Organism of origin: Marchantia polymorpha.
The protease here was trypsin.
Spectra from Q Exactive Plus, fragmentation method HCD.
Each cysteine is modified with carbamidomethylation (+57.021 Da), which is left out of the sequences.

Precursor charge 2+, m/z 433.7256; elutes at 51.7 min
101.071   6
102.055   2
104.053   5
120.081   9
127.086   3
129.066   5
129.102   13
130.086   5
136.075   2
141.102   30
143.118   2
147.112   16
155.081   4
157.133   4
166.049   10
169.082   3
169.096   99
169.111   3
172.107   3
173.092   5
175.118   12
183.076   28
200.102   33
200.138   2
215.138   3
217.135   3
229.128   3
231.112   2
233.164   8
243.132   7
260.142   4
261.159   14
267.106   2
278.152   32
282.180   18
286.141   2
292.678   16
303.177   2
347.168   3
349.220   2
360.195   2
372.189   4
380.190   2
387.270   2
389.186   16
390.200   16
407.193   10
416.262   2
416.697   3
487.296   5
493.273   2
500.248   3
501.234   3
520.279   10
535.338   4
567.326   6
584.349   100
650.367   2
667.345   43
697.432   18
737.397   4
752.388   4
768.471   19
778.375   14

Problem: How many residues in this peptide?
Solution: Residues: 7.

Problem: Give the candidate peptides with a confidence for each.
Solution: AQFLEMK (99%)

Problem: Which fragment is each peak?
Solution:
147.112,y1
278.152,y2
407.193,y3
520.279,y4
667.345,y5
200.102,b2
347.168,b3
129.102,y1-H2O
130.086,y1-NH3
260.142,y2-H2O
389.186,y3-H2O
778.375,y6-NH3
183.076,b2-NH3
172.107,a2
372.189,int(FLE-H2O)
390.200,int(FLE)
101.071,immonium Q
102.055,immonium E
104.053,immonium M
120.081,immonium F